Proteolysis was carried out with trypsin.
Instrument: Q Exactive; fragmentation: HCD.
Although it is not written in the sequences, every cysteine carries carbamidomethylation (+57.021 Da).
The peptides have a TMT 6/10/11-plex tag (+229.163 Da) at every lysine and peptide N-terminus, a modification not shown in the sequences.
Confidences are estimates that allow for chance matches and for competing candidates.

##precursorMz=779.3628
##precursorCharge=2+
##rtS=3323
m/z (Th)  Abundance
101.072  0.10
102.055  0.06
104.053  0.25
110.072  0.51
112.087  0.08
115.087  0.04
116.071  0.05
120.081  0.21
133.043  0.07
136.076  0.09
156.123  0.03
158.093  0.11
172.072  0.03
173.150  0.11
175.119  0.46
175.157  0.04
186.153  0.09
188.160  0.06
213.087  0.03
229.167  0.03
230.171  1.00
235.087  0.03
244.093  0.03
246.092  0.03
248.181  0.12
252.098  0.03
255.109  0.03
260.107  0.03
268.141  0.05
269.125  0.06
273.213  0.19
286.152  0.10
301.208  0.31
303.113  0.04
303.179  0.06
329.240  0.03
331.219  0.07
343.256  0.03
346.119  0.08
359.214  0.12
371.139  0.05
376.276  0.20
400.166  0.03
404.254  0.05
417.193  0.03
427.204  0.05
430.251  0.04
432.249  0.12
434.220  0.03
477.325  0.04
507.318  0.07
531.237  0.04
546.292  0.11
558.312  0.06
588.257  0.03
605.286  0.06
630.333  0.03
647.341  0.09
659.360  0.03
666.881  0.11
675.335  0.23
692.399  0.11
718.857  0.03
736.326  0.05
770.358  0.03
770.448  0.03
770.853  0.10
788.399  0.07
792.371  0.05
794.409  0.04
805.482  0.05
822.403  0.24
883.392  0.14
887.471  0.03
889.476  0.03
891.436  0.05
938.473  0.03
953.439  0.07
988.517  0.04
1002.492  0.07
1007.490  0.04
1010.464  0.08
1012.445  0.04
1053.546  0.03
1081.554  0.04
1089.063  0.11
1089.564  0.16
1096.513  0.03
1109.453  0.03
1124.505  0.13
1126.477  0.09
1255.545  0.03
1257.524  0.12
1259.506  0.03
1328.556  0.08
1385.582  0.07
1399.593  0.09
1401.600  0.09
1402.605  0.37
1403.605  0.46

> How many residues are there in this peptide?
The peptide has 11 residues.

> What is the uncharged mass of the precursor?
Result 1556.711 Da; calc: (m/z − 1.00728) × 2.

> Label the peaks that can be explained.
y(1) (175.119), y(2) (303.179), y(3) (434.220), y(5) (605.286), y(6) (736.326), y(7) (883.392), y(8) (1012.445), y(9) (1126.477), y(10) (1257.524), b(1) (301.208), b(2) (432.249), b(3) (546.292), b(4) (675.335), b(5) (822.403), b(6) (953.439), b(7) (1010.464), b(8) (1124.505), b(9) (1255.545), y(1)-NH3 (158.093), y(2)-NH3 (286.152), y(3)-NH3 (417.193), y(4)-NH3 (531.237), y(5)-NH3 (588.257), y(9)-NH3 (1109.453), a(1) (273.213), a(2) (404.254), a(4) (647.341), a(5) (794.409), a(8) (1096.513), prec-H2O++ (770.358), prec-NH3++ (770.853), internal MGN (303.113), imm(Q) (101.072), imm(E) (102.055), imm(M) (104.053), imm(R-NH3) (112.087), imm(F) (120.081), tag ion (230.171)

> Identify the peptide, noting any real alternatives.
  AMNEFMGNMQR | 0.99